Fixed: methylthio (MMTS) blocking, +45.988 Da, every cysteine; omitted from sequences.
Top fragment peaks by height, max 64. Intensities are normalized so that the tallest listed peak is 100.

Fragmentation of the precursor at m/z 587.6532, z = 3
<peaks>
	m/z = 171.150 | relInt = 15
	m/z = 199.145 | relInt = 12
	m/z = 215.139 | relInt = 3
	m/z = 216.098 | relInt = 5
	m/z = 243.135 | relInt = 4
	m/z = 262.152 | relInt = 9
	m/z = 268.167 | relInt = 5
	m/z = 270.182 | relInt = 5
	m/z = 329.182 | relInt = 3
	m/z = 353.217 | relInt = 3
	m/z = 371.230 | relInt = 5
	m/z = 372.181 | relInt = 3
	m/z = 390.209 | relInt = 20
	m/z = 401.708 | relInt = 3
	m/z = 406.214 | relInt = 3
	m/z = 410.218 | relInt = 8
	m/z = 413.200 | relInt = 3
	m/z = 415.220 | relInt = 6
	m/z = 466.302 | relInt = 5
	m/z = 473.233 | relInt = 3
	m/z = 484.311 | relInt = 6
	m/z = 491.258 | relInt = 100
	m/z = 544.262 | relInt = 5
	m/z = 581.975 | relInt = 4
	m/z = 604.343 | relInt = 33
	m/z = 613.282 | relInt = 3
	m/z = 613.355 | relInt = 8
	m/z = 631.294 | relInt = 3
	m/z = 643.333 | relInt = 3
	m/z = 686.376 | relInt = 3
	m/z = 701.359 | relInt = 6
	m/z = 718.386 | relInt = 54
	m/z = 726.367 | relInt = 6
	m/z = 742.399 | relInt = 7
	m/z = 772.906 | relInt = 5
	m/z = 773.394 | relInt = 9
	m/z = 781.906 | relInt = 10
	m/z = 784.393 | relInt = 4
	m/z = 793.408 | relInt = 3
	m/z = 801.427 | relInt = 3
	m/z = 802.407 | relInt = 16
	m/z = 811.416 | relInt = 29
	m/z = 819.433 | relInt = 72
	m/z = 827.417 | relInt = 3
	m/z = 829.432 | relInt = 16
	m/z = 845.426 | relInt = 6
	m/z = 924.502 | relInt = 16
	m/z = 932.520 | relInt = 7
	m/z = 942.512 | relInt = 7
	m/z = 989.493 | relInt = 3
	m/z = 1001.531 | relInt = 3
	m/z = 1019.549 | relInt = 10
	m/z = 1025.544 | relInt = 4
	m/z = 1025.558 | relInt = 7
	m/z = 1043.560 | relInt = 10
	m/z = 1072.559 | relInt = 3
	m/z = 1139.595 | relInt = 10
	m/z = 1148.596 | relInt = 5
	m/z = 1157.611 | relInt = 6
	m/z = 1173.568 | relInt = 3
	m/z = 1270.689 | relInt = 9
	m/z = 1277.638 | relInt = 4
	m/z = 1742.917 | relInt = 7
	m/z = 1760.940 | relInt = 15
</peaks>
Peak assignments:
y2	262.15
y3	390.21
y4	491.26
y5	604.34
y6	718.39
y7	819.43
y7 2+	410.22
y8	932.52
y9	1019.55
y10	1148.60
y11	1277.64
y14 2+	781.91
b2	199.15
b3	270.18
b4	371.23
b5	484.31
b6	613.36
b7	742.40
b8	829.43
b9	942.51
b10	1043.56
b11	1157.61
b12	1270.69
y6-NH3	701.36
y7-H2O	801.43
y7-NH3	802.41
y7-NH3 2+	401.71
y9-H2O	1001.53
y14-H2O 2+	772.91
y14-NH3 2+	773.39
b4-H2O	353.22
b5-H2O	466.30
b8-H2O	811.42
b9-H2O	924.50
b10-H2O	1025.56
b11-H2O	1139.60
a2	171.15
precursor-NH3 3+	581.98
precursor	1760.94
internal TL	215.14
internal TN	216.10
internal LE	243.14
internal ITN	329.18
internal LEE	372.18
internal ATLE	415.22
internal TLEE	473.23
Ranked matches: {"VVATLEESITNITQSR": "99%"}
Mods: none; Formula: C74H129N21O28; Calculated monoisotopic mass: 1759.9316 Da; Bond coverage: 13 of 15; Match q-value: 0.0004; Protein: PSP1 C-terminal domain-containing protein (Tb05.30F7.270, Q57VG4); Location: 251-266; Precursor neutral mass: 1759.938 Da; Order not fixed by the main ion series: S15-R16

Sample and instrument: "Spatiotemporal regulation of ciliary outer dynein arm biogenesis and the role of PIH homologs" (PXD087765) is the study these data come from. The origin of the sample is Trypanosoma brucei. The sample: genotype: PIH1D1 RNAi knockdown. The proteins underwent trypsin digestion. Data acquired on TripleTOF 5600.